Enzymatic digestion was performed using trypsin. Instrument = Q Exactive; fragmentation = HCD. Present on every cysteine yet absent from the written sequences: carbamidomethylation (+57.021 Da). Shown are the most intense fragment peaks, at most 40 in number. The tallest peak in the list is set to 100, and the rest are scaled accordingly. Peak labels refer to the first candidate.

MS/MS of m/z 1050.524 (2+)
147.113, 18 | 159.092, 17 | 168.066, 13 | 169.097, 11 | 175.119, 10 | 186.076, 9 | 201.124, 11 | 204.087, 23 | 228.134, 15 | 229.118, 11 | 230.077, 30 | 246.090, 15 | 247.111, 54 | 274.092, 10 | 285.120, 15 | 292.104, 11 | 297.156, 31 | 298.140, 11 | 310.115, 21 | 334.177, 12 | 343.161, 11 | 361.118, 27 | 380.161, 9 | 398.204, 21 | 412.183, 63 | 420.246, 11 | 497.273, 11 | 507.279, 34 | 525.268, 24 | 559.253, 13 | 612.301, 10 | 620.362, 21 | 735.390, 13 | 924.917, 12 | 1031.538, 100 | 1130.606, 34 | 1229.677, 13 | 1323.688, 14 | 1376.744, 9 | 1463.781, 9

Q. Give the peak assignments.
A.
mz,ion
147.113,y1
420.246,y4
507.279,y5
620.362,y6
735.390,y7
1031.538,y10
1130.606,y11
1229.677,y12
1376.744,y13
1463.781,y14
229.118,b2
343.161,b4
201.124,a2
230.077,DGG internal
246.090,GGM internal
297.156,PAQ internal
334.177,SFV internal
361.118,DGGM internal
412.183,PAQD internal
525.268,PAQDI internal
612.301,PAQDIS internal

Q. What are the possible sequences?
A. LDGGMYSFVVPAQDISTTAK
P(correct): 99%

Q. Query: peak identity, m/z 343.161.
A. The signal at m/z 343.161 is annotated b4: the first 4 residues (LDGG), charge 1+.

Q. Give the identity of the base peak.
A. The peak at m/z 1031.538 is y10: the last 10 residues (PAQDISTTAK), charge 1+.